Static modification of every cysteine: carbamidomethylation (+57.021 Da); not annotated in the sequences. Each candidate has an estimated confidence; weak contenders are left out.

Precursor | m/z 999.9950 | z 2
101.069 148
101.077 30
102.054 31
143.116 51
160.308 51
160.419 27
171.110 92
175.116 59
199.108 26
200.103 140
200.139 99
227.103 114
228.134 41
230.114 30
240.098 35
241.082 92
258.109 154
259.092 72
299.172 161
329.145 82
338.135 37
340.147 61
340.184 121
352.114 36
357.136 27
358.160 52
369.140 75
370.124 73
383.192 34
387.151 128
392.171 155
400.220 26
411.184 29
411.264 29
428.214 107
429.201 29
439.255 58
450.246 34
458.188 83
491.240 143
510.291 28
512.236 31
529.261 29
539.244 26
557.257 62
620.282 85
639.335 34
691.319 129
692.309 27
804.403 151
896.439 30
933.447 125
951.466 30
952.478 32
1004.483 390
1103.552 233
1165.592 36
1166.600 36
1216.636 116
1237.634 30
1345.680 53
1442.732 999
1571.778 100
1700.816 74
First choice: VAQEEPELVAELAEVGCR 99%
PTMs: only the fixed ones
Monoisotopic mass: 1997.9728 Da
Error: +1.3 ppm
Share of listed intensity explained: 82%
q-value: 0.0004
Protein match: Vitamin B12-dependent ribonucleotide reductase (A1356_12790, A0A291IHY7)
Neutral mass: 1997.975 Da
Annotation:
101.069 148 none
101.077 30 none
102.054 31 immonium E
143.116 51 a2
160.308 51 none
160.419 27 none
171.110 92 b2
175.116 59 y1
199.108 26 int. EP-CO
200.103 140 int. AQ
200.139 99 none
227.103 114 int. EP
228.134 41 none
230.114 30 int. QE-CO
240.098 35 int. QE-H2O
241.082 92 int. EE-H2O
258.109 154 int. QE
259.092 72 int. EE
299.172 161 b3
329.145 82 int. AQE
338.135 37 none
340.147 61 none
340.184 121 int. PEL
352.114 36 none
357.136 27 none
358.160 52 none
369.140 75 int. QEE-H2O
370.124 73 none
383.192 34 none
387.151 128 int. QEE
392.171 155 y3
400.220 26 a4
411.184 29 b4-NH3
411.264 29 none
428.214 107 b4
429.201 29 none
439.255 58 int. PELV
450.246 34 none
458.188 83 int. AQEE
491.240 143 y4
510.291 28 int. PELVA
512.236 31 none
529.261 29 a5
539.244 26 b5-H2O
557.257 62 b5
620.282 85 y5
639.335 34 int. PELVAE
691.319 129 y6
692.309 27 none
804.403 151 y7
896.439 30 b8
933.447 125 y8
951.466 30 none
952.478 32 none
1004.483 390 y9
1103.552 233 y10
1165.592 36 none
1166.600 36 none
1216.636 116 y11
1237.634 30 none
1345.680 53 y12
1442.732 999 y13
1571.778 100 y14
1700.816 74 y15

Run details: The sample was taken from Methylomonas sp. Recorded for this sample: strain: DH-1; material: cells; medium: nitrate mineral salts medium with 20% methane. Cleavage enzyme: trypsin. Instrument used: Q Exactive Plus. Fragmentation used: HCD.